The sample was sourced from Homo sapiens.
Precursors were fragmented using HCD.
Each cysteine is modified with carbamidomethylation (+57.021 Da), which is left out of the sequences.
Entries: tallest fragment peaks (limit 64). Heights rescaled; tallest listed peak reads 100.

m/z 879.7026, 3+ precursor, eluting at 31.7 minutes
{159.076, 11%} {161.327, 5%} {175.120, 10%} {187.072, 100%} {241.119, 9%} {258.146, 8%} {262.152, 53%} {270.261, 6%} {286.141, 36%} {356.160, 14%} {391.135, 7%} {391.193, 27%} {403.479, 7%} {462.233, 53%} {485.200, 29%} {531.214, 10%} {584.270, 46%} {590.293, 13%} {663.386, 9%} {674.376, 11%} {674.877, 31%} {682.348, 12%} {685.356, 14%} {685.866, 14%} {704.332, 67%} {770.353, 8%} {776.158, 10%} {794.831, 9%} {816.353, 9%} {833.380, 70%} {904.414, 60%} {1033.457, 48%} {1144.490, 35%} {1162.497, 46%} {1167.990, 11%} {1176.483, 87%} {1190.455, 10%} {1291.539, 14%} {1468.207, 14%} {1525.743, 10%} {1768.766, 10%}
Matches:
1. DAVPSGNEVSENM[Oxidation]EEEAENQAESR - 0.99
Modified residues: oxidation on M13
Elemental formula: C102H161N31O49S
Monoisotopic mass: 2636.0780 Da
Explained intensity: 80%
Source protein: Nuclear autoantigenic sperm protein (NASP, P49321)
Position in protein: 747-770
Annotation: 175.120 = y1, 262.152 = y2, 391.193 = y3, 462.233 = y4, 590.293 = y5, 704.332 = y6, 833.380 = y7, 904.414 = y8, 1033.457 = y9, 1162.497 = y10, 1291.539 = y11, 1176.483 = y21²⁺, 187.072 = b2, 286.141 = b3, 816.353 = y7-NH3, 1144.490 = y10-H2O, 159.076 = a2, 258.146 = a3, 356.160 = PSGN internal, 485.200 = PSGNE internal, 584.270 = PSGNEV internal